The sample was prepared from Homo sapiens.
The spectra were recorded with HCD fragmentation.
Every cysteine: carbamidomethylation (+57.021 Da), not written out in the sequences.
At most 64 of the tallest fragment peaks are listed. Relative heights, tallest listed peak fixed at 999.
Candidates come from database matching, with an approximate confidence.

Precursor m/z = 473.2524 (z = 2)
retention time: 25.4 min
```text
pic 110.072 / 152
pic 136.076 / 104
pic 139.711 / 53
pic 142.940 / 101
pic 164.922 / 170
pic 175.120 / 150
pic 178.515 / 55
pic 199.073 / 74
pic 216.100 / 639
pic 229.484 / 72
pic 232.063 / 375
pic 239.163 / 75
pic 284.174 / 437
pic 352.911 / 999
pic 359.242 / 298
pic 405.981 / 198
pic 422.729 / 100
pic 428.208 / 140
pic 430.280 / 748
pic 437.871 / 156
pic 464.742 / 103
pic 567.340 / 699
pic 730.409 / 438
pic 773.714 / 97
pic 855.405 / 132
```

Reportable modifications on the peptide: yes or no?
No reportable modification.

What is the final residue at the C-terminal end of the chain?
R, arginine.

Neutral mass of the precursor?
In daltons, 944.490, from (m/z − 1.00728) × 2.

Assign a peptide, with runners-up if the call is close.
TNYHAALR - secure

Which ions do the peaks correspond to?
* 110.072 = immonium H
* 136.076 = immonium Y
* 175.120 = y1
* 199.073 = b2-NH3
* 216.100 = b2
* 284.174 = y5²⁺
* 359.242 = y3
* 422.729 = y7²⁺
* 430.280 = y4
* 464.742 = prec-NH3²⁺
* 567.340 = y5
* 730.409 = y6